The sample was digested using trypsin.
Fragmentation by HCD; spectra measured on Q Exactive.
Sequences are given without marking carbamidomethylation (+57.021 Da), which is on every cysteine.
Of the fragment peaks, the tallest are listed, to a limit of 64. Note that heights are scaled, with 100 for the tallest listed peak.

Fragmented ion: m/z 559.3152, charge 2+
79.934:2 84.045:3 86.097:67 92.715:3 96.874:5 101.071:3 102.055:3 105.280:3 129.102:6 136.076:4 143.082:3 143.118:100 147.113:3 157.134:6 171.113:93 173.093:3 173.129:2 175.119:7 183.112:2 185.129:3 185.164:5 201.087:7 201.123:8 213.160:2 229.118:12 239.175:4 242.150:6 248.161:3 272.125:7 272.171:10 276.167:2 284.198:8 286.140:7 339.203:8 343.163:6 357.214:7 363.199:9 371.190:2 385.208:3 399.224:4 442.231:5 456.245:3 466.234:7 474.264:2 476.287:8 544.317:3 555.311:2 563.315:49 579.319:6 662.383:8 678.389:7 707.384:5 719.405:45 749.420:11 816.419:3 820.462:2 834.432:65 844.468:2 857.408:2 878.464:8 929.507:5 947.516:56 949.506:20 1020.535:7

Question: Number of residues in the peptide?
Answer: Length: 11 residues.

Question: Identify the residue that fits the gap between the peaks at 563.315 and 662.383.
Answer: The difference is 99.068, which corresponds to valine (V), residue mass 99.068.

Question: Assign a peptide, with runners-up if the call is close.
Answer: AVLDGVSLSTR [99%]

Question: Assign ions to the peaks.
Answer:
ion	m/z
y(1)	175.119
y(2)	276.167
y(3)	363.199
y(4)	476.287
y(5)	563.315
y(6)	662.383
y(7)	719.405
y(8)	834.432
y(9)	947.516
y(9)²⁺	474.264
b(2)	171.113
b(3)	284.198
b(4)	399.224
b(5)	456.245
b(6)	555.311
y(8)-H2O	816.419
y(9)-H2O	929.507
a(2)	143.118
SL-CO internal	173.129
SL-H2O internal	183.112
VL-CO internal	185.164
SL internal	201.123
VL internal	213.160
LD internal	229.118
DGV internal	272.125
LDG internal	286.140
GVSL internal	357.214
VLDG internal	385.208
imm(L/I)	86.097
Probably mixed in: VAAEAVLSMTK, charge 2, m/z 560.31; its peaks: y(1) 147.113, b(3) 242.150, y(2) 248.161, b(4) 371.190, b(5) 442.231, y(4) 466.234, y(5) 579.319, y(6) 678.389, y(7) 749.420, y(8) 878.464, y(9) 949.506, y(10) 1020.535